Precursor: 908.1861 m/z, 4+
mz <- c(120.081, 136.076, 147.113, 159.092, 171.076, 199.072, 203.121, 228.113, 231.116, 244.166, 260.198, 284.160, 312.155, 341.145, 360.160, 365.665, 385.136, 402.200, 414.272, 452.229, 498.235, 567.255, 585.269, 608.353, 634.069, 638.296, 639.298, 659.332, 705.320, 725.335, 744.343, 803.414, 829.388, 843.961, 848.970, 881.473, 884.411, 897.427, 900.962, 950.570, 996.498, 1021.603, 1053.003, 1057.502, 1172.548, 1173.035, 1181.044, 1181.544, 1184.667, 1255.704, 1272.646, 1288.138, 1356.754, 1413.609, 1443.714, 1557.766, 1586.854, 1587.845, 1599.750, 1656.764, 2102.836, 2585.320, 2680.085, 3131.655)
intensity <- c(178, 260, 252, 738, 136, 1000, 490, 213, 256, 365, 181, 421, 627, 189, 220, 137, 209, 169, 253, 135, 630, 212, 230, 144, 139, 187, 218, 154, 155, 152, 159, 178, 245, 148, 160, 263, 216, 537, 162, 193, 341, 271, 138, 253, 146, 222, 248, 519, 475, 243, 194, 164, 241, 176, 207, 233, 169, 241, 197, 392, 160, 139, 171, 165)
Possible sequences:
1. (+26)-DGLWSASSQVVLPSSSAFQGPDDYLVC(cam)EVQHPK: about even, 40%
Precursor neutral mass: 3628.715 Da
Fragment annotation:
199.07 b(2)
159.09 imm(W)
498.24 b(4)
312.16 b(3)
897.43 y(7)
1181.54 y(21)^2+ 13C
284.16 a(3)
1656.76 y(14)
244.17 y(2)
996.50 y(8)
136.08 imm(Y)
1057.50 b(10)
147.11 y(1)
1181.04 y(21)^2+
1557.77 y(29)-18^2+
585.27 b(5)
884.41 y(15)-17^2+
567.26 b(5)-18
385.14 internal GPDD
1599.75 y(13)
1272.65 y(10)
638.30 b(6)-18
120.08 imm(F)
402.20 internal SSQV
725.34 b(7)-18
608.35 y(5)
171.08 a(2)

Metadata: Digestion of the proteins employed trypsin. Run on Q Exactive.